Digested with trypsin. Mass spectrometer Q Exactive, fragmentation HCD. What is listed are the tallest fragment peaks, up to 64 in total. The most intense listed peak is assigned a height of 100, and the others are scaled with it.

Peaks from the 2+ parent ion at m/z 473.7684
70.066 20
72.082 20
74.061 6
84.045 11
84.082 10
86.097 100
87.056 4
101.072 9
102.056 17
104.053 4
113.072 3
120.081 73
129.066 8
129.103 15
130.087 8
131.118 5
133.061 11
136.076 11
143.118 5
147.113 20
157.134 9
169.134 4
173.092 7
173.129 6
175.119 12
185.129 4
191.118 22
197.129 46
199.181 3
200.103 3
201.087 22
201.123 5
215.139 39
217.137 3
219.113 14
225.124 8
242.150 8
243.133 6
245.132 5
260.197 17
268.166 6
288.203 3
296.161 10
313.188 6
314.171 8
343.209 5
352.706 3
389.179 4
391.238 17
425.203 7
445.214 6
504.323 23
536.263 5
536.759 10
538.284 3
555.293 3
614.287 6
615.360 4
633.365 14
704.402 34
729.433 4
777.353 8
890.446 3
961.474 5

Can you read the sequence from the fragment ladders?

The 2+ precursor ion, m/z 473.7684, has neutral mass 945.522 Da.

y series, read from the C-terminus, beginning at water plus a proton (19.018):
y1 147.113: +128.095 = K
y2 260.197: +113.084 = L/I
y3 391.238: +131.041 = M
y4 504.323: +113.085 = L/I
y5 633.365: +129.042 = E
y6 704.402: +71.037 = A
Beyond the last y ion, up to the whole peptide (MH+): 242.13 = possibly E + L/I, or K + N

b ladder, read from the N-terminal end, beginning with a proton (1.007):
b2 243.133: +242.126 = possibly E + L/I, or K + N
b3 314.171: +71.038 = A

Partial sequence: (242.126 Da)AELMLK. L is written for L/I.

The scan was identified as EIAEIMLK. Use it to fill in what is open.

242.126: EI, 242.127 by calculation
The whole peptide comes to 945.521 Da, against 945.522 measured.

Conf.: 99%
Ion assignments: {"immonium E-H2O": 84.05, "immonium K-NH3": 84.08, "immonium L/I": 86.10, "a1": 102.06, "immonium M": 104.05, "y1-H2O": 129.10, "y1-NH3": 130.09, "y1": 147.11, "internal IA-CO": 157.13, "internal AE-CO": 173.09, "internal IA": 185.13, "internal AE": 201.09, "a2": 215.14, "internal IM-CO": 217.14, "b2-H2O": 225.12, "b2": 243.13, "internal IM": 245.13, "y2": 260.20, "b3-H2O": 296.16, "b3": 314.17, "y6++": 352.71, "y3": 391.24, "b4-H2O": 425.20, "internal AEIM": 445.21, "y4": 504.32, "b5-H2O": 538.28, "y5-H2O": 615.36, "y5": 633.37, "y6": 704.40}